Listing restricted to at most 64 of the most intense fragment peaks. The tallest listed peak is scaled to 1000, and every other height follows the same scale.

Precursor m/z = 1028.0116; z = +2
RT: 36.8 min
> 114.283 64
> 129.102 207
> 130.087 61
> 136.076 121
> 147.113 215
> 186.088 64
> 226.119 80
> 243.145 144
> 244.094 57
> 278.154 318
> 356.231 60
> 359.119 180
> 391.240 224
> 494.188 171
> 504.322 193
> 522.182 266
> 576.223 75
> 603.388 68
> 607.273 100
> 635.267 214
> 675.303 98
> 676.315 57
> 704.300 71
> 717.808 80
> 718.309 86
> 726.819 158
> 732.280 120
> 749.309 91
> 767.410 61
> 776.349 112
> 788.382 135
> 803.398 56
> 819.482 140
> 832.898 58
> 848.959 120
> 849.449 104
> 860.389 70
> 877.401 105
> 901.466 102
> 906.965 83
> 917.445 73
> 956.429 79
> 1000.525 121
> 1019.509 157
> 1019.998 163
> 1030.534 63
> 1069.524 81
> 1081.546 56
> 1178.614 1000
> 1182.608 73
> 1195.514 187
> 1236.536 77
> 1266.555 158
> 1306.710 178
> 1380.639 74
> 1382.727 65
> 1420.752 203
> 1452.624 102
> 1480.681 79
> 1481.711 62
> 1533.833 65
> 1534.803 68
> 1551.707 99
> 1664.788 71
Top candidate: GADDYLNKPFDSEVLLMK
Match probability: 0.99
Could also be: n/a
PTMs: none
Theoretical neutral mass: 2054.0030 Da
Precursor mass error: +2.7 ppm
Intensity explained: 71%
Bond coverage: 13 of 17
Species: Cellulophaga lytica
Observed mass: 2054.009 Da
Peptide ends: one end was not made by the enzyme
Order not shown by the fragments: G1-D3, F10-D11, S12-E13
Identified fragments:
* 1178.61 = y10
* 278.15 = y2
* 522.18 = b5
* 391.24 = y3
* 147.11 = y1
* 635.27 = b6
* 129.10 = y1-H2O
* 1420.75 = y12
* 504.32 = y4
* 359.12 = b4
* 1306.71 = y11
* 494.19 = a5
* 726.82 = b13++
* 1019.51 = precursor-NH3++
* 243.15 = int(NK)
* 136.08 = imm Y
* 732.28 = b7-NH3
* 848.96 = y14++
* 776.35 = b14++
* 877.40 = b8
* 1452.62 = b13
* 607.27 = a6
* 1551.71 = b14
* 675.30 = int(PFDSEV)
* 749.31 = b7
* 718.31 = b13-NH3++
* 717.81 = b13-H2O++
* 1236.54 = b11
* 1664.79 = b15
* 860.39 = b8-NH3
* 603.39 = y5
* 1533.83 = y13
* 130.09 = y1-NH3
* 767.41 = y13++
* 356.23 = int(LNK)
* 832.90 = b15++
* 244.09 = b3
* 1081.55 = y9

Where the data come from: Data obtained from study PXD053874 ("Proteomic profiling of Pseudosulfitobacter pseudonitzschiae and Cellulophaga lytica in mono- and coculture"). The study covers Cellulophaga lytica and Pseudosulfitobacter pseudonitzschiae. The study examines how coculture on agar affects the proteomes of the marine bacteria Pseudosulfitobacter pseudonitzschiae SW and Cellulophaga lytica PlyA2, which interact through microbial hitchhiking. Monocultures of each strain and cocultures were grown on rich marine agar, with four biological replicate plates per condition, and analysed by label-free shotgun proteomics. Recorded for this sample: material: cells from agar colonies; medium: RMAR agar (1.2% agar). The proteins were cleaved with trypsin. Peptides were fragmented with HCD and the spectra were recorded on Orbitrap Exploris 480.